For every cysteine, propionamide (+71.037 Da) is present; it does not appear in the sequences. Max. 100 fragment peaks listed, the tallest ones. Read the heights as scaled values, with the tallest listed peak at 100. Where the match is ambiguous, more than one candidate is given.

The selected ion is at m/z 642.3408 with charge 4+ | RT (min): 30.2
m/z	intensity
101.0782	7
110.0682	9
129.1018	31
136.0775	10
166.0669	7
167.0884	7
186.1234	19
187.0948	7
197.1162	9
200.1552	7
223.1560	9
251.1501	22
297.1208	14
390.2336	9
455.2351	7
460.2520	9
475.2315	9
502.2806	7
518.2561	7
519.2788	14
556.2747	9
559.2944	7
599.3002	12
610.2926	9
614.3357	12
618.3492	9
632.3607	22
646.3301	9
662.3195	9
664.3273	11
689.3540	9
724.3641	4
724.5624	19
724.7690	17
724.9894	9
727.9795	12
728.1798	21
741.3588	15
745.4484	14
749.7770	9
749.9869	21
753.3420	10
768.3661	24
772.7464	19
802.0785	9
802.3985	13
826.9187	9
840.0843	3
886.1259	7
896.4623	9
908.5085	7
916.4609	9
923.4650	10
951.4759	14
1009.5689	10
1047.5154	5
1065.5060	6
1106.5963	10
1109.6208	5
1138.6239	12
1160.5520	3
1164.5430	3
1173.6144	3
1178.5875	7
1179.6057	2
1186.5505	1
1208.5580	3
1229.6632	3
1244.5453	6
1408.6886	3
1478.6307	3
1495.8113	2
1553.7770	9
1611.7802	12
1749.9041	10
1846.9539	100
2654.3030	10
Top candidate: IHFGTTGKLSSADIETYLLEKSR, probability 90%
Modifications: none
Explained intensity: 20%
Backbone bonds with an ion: 10 of 22
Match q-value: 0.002
Stretches of unproven order: I1-H2, F3-G4, T6-G7, K8-I14, E20-R23
Marked peaks: y4 519.2788, y5 +L 632.3607, y6 +L 745.4484, y7 +Y 908.5085, y8 +T 1009.5689, y9 +E 1138.6239, y16^3+ 618.3492, y21^3+ 772.7464, b2 +IH 251.1501, b4 +FG 455.2351, b5 +T 556.2747, a2 223.1560, immonium H 110.0682, immonium Y 136.0775

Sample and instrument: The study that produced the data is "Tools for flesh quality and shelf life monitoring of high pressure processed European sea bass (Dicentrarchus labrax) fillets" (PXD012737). Taxon: Dicentrarchus labrax. The study tests how high pressure processing (600 MPa, 25 °C, 5 min) affects the quality and shelf life of European sea bass fillets stored at 2 °C, compared with unprocessed control fillets. Label-free SWATH-MS proteomics was run on pooled myofibrillar and sarcoplasmic protein extracts from control and processed fillets after short-term and long-term storage. Recorded for this sample: run type: pooled QC. Cleavage enzyme: trypsin. Acquisition instrument: TripleTOF 5600.